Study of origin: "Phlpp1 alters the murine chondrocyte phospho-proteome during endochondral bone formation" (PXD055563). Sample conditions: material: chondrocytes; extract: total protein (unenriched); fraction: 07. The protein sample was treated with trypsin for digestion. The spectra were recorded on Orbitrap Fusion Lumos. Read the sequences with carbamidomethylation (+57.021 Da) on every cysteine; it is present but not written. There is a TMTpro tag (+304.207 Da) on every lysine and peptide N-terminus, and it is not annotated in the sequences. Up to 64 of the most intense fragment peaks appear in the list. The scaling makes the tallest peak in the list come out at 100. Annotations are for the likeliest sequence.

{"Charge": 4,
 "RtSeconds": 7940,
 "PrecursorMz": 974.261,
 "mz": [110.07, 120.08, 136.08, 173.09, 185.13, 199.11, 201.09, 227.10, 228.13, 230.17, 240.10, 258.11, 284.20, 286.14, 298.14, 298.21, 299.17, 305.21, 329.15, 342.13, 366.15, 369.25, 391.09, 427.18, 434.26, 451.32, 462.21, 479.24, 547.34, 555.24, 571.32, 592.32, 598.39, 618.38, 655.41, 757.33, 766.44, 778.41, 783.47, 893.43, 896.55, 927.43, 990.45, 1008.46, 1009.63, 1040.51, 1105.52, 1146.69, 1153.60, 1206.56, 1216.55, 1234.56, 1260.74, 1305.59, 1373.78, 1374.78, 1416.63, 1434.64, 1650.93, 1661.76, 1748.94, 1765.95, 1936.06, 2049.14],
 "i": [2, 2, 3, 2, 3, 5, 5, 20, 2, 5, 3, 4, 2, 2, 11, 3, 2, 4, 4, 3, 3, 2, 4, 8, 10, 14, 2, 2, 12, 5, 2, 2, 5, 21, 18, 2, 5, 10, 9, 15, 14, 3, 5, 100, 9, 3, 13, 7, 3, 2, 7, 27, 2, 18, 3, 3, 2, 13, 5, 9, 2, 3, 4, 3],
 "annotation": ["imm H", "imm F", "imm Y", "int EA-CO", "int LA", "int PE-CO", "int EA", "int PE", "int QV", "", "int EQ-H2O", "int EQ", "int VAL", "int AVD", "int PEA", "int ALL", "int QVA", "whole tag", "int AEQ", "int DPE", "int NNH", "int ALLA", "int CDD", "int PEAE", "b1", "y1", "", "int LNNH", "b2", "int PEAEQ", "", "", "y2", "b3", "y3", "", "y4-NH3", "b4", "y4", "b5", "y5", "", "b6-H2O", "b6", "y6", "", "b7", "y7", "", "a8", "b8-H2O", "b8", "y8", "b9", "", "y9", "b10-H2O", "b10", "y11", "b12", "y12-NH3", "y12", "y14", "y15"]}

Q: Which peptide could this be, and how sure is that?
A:
* ELACDDPEAEQVALLAVDYLNNHLLQGFK (almost certain, 99%)

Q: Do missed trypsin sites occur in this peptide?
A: No, none.

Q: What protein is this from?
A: Alpha-2-HS-glycoprotein (Ahsg, P29699), residues 29 to 57.